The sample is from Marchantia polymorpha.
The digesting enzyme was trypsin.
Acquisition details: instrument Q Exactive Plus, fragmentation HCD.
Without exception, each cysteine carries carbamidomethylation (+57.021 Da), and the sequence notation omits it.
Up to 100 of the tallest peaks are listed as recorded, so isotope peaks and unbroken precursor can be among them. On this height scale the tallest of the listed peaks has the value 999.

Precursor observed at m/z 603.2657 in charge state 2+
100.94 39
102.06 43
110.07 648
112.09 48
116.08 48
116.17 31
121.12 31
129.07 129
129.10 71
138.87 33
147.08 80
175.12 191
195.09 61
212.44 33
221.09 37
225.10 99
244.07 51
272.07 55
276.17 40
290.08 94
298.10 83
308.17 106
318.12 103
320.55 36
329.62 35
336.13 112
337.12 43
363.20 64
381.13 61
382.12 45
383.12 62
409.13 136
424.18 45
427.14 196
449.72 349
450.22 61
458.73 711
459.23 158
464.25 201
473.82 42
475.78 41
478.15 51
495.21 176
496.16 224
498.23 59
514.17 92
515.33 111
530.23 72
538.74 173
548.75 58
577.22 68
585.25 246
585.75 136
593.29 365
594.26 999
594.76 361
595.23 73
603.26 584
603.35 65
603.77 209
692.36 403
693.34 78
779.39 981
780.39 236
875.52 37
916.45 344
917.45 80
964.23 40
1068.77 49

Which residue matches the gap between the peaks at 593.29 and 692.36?
Gap: 99.07 | Match: valine (V) | Residue mass: 99.07

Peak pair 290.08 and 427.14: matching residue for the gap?
The gap comes to 137.06. The residue that fits is histidine (H), residue mass 137.06.

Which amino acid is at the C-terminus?
Arginine, symbol R.

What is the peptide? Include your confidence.
ECHSVETSTR, firm

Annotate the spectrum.
a1+	102.06
imm H	110.07
imm R-NH3	112.09
y1+	175.12
internal-HS	225.10
b2-H2O+	272.07
y2+	276.17
b2+	290.08
internal-CH	298.10
y3+	363.20
b3-H2O+	409.13
b3+	427.14
y8-H2O++	449.72
y8-H2O++ isotope	450.22
y8++	458.73
y8++ isotope	459.23
y4+	464.25
b4-H2O+	496.16
b4+	514.17
y9-NH3++	530.23
y9++	538.74
y5+	593.29
precursor-H2O++	594.26
precursor-H2O++ isotope	594.76
b5-H2O+	595.23
y6+	692.36
y7+	779.39
y7+ isotope	780.39
y8+	916.45
y8+ isotope	917.45

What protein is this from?
Uncharacterized protein (Mp_3g13500, A0AAF6B0F5), residues 107 to 116; the same sequence is also encoded elsewhere (other genes: 3).

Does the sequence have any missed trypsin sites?
Missed cleavages: none.